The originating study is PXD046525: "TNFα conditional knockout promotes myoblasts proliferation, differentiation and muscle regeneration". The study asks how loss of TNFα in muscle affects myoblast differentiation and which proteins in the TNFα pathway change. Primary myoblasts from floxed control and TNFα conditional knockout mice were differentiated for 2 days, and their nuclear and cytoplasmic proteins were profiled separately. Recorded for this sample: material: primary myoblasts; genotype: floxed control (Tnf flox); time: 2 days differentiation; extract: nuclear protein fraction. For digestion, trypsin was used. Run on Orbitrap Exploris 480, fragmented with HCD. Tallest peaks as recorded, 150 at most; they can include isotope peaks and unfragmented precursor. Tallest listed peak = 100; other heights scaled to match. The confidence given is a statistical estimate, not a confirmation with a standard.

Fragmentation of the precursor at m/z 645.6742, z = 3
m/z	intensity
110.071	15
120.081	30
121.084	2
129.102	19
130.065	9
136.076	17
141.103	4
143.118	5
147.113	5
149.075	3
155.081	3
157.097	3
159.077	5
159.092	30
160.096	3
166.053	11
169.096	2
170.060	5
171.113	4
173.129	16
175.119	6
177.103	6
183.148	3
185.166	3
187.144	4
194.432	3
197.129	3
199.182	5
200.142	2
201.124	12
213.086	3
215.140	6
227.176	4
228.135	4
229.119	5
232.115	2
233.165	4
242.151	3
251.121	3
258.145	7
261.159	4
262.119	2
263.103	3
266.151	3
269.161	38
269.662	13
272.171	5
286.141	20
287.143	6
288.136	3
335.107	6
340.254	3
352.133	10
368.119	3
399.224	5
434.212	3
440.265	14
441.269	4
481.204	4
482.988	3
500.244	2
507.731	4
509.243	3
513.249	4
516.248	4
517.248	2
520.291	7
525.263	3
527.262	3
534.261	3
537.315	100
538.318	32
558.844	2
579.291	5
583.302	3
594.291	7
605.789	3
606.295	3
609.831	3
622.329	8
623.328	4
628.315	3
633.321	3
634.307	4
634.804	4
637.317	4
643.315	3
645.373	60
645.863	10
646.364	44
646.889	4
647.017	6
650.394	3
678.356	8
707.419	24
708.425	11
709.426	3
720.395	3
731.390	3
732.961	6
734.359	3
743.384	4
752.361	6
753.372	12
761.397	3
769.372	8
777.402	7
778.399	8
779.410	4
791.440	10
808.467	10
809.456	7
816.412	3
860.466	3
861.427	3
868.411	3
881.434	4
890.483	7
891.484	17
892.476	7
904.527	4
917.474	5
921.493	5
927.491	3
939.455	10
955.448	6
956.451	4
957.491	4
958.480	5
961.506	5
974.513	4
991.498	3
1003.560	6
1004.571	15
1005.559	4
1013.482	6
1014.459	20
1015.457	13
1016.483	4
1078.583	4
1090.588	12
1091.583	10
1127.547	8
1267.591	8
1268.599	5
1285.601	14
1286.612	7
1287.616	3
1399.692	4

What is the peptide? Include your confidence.
DN[Deamidated]HLLGTFDLTGIPPAPR
Assignment confidence: probable

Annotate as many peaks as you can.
[(175.119, "y1"), (272.171, "y2"), (440.265, "y4"), (537.315, "y5"), (269.161, "y5++"), (650.394, "y6"), (707.419, "y7"), (808.467, "y8"), (368.119, "b3"), (481.204, "b4"), (594.291, "b5"), (752.361, "b7"), (1014.459, "b9"), (507.731, "b9++"), (1127.547, "b10"), (1285.601, "b12"), (643.315, "b12++"), (520.291, "y5-NH3"), (791.440, "y8-NH3"), (904.527, "y9-NH3"), (734.359, "b7-H2O"), (605.789, "b11-H2O++"), (1267.591, "b12-H2O"), (634.307, "b12-H2O++"), (141.103, "int. PA-CO"), (143.118, "int. LG-CO"), (159.077, "int. GT"), (169.096, "int. PA"), (171.113, "int. LG"), (187.144, "int. LT-CO"), (197.129, "int. LT-H2O"), (199.182, "int. LL-CO"), (201.124, "int. DL-CO"), (215.140, "int. LT"), (227.176, "int. LL"), (229.119, "int. DL"), (263.103, "int. FD"), (266.151, "int. PPA"), (110.071, "imm H"), (120.081, "imm F"), (121.084, "imm F 13C"), (269.662, "y5++ 13C"), (441.269, "y4 13C"), (538.318, "y5 13C"), (606.295, "b11-H2O++ 13C"), (634.804, "b12-H2O++ 13C"), (708.425, "y7 13C"), (709.426, "y7 13C2"), (1015.457, "b9 13C"), (1268.599, "b12-H2O 13C"), (1286.612, "b12 13C"), (1287.616, "b12 13C2")]

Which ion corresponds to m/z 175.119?
m/z 175.119 is labelled y1, which refers to the last residue (R), charge 1+.

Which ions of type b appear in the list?
b3, b4, b5, b7, b9, b10 and b12.

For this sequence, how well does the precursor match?
The calculated value is m/z 645.6705, and the resulting error is +5.7 ppm.

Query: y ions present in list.
y1, y2, y4, y5, y6, y7 and y8.